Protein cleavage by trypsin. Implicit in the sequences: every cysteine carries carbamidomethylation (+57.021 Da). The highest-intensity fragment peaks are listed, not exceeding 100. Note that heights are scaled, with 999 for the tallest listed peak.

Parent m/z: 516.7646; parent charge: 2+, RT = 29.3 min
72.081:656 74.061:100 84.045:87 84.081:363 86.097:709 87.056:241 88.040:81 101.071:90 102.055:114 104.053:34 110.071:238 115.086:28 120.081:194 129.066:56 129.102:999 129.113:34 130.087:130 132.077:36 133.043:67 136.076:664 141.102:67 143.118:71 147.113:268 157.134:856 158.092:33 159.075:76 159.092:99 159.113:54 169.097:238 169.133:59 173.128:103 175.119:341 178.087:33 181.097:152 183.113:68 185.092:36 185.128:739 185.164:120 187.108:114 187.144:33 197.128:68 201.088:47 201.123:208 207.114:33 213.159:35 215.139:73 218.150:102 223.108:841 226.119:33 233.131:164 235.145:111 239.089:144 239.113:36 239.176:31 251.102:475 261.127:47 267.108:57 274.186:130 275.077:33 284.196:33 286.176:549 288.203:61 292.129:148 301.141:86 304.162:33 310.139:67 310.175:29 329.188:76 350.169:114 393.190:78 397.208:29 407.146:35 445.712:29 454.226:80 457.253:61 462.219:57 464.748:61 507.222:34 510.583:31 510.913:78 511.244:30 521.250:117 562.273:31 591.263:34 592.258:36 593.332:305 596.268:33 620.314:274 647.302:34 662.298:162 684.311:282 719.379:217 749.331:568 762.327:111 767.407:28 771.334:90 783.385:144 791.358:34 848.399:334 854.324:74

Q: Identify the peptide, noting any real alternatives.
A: ALVSAEDEAK (prob. 0.99)

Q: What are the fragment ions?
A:
- y1, 147.113
- y2, 218.150
- y4, 462.219
- y5, 591.263
- y6, 662.298
- y7, 749.331
- y8, 848.399
- b2, 185.128
- b3, 284.196
- y1-H2O, 129.102
- y1-NH3, 130.087
- y2-NH3, 201.123
- a2, 157.134
- imm V, 72.081
- imm E-H2O, 84.045
- imm K-NH3, 84.081
- imm L/I, 86.097
- imm D, 88.040
- imm E, 102.055